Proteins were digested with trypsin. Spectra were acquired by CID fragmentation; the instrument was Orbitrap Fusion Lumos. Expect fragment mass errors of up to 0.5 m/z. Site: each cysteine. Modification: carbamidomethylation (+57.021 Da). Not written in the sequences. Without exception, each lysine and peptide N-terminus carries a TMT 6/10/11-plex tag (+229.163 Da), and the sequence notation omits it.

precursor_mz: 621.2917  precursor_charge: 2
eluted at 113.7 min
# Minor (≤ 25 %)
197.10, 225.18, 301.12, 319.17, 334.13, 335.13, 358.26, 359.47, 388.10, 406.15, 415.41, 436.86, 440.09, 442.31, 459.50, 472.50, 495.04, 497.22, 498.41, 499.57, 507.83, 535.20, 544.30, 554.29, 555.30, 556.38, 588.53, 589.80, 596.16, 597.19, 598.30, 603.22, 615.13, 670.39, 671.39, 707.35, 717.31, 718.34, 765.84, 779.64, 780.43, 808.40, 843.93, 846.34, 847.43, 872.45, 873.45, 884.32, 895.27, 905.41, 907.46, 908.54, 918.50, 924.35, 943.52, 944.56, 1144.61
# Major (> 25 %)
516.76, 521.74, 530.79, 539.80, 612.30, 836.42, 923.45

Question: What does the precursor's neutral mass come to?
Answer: 1240.569 Da, found by subtracting 1.00728 from the m/z and multiplying the difference by 2.

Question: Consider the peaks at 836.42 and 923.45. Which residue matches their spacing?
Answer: The gap is 87.03, which matches serine (S), residue mass 87.03.

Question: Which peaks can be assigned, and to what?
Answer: 319.17 (y2 +HY) | 406.15 (y3 +S) | 535.20 (y4 +E) | 884.32 (y6 +WY) | 358.26 (b1 +Q) | 544.30 (b2 +W) | 707.35 (b3 +Y) | 836.42 (b4 +E) | 923.45 (b5 +S) | 530.79 (b6++ +H) | 301.12 (y2-H2O) | 388.10 (y3-H2O) | 905.41 (b5-H2O) | 808.40 (a4) | 612.30 (prec-H2O++) | 924.35 (b5 13C)

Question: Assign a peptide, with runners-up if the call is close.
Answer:
  QWYESHY [confident, 98%]

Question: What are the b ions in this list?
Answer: b1, b2, b3, b4, b5 and b6.

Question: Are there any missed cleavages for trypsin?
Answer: Zero missed sites.